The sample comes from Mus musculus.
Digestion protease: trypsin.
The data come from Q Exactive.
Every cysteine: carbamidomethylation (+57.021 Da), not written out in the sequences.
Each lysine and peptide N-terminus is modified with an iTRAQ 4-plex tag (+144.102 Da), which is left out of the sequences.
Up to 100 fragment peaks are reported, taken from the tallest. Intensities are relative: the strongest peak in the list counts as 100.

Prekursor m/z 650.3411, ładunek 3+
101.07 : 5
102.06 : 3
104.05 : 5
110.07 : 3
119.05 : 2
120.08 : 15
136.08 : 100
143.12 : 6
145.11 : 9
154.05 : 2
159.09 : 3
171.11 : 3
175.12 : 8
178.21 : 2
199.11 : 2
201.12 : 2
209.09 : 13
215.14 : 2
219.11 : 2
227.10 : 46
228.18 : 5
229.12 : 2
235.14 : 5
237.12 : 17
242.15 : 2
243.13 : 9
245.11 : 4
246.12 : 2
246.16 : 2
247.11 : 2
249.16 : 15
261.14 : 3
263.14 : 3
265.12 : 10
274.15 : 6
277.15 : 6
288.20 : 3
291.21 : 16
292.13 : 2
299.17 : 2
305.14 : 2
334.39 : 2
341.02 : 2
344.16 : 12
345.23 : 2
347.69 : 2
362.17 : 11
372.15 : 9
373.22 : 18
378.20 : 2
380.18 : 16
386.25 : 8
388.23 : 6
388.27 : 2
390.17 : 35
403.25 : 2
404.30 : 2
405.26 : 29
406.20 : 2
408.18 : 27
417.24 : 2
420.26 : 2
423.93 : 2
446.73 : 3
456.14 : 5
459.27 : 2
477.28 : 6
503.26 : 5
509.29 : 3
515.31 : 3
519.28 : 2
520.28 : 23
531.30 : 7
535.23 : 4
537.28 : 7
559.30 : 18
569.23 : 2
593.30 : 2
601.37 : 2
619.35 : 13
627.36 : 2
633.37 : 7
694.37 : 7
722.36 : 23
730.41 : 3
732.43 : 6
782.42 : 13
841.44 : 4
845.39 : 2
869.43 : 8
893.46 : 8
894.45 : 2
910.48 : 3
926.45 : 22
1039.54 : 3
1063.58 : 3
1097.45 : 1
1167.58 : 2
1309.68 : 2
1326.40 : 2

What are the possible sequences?
* EVWYFGLQYVDNK, 99%

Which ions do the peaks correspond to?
{"immonium Q": 101.07, "immonium E": 102.06, "immonium F": 120.08, "immonium Y": 136.08, "int. GL-CO": 143.12, "whole tag": 145.11, "immonium W": 159.09, "int. GL": 171.11, "int. YV-CO": 235.14, "int. LQ": 242.15, "a(1)": 246.16, "int. YV": 263.14, "b(1)": 274.15, "y(1)": 291.21, "int. QY": 292.13, "int. GLQ": 299.17, "a(2)": 345.23, "b(2)": 373.22, "y(2)-NH3": 388.23, "y(2)": 405.26, "y(6)-H2O(2+)": 446.73, "y(3)-NH3": 503.26, "y(3)": 520.28, "a(3)": 531.30, "b(3)": 559.30, "y(4)": 619.35, "a(4)": 694.37, "b(4)": 722.36, "y(5)": 782.42, "a(5)": 841.44, "b(5)": 869.43, "y(6)": 910.48, "b(6)": 926.45, "b(7)": 1039.54}

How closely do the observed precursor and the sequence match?
The theoretical value, m/z 650.3398, yields a relative error of +2.1 ppm.

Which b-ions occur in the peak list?
b1, b2, b3, b4, b5, b6 and b7.

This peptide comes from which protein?
Ezrin (Ezr, P26040), residues 41 to 53.